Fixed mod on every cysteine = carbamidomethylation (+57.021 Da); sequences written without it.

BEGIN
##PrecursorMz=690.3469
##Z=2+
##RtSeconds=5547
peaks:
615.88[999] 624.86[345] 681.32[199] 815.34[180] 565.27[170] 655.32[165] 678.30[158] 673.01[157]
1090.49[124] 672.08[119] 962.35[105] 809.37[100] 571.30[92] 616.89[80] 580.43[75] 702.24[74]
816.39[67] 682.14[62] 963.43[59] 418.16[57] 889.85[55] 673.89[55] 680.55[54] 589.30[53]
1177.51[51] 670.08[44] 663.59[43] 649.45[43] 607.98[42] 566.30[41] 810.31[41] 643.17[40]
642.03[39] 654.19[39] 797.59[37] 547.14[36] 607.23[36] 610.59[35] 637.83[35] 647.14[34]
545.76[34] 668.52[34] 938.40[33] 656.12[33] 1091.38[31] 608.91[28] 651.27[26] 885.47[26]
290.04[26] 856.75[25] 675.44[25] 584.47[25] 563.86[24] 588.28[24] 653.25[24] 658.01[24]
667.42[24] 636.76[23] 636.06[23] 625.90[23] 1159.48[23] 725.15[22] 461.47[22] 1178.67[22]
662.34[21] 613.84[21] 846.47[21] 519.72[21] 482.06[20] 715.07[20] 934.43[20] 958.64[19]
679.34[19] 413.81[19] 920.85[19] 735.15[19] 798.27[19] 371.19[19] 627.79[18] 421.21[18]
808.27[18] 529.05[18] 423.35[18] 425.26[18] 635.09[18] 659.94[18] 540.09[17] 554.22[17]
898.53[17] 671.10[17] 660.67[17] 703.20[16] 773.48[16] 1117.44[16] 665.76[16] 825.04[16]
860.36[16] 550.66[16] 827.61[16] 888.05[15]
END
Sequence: QELAEMLFQSAL, 99%
Chemical formula: C61H98N14O20S
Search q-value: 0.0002
Stretches of unproven order: Q1-A4, A11-L12
Annotation: [(681.32, "p-H2O^2"), (815.34, "b7"), (565.27, "y5"), (678.30, "y6"), (1090.49, "b9"), (962.35, "b8"), (809.37, "y7"), (571.30, "b5"), (702.24, "b6"), (816.39, "b7 isotope"), (963.43, "b8 isotope"), (418.16, "y4"), (1177.51, "b10"), (566.30, "y5 isotope"), (810.31, "y7 isotope"), (938.40, "y8"), (1091.38, "b9 isotope"), (290.04, "y3"), (1159.48, "b10-H2O"), (1178.67, "b10 isotope"), (934.43, "a8"), (679.34, "y6 isotope"), (703.20, "b6 isotope")]

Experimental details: The peptides result from digestion with trypsin. Precursors were fragmented using CID. Fragment masses are of low resolution, good to about 0.5 m/z.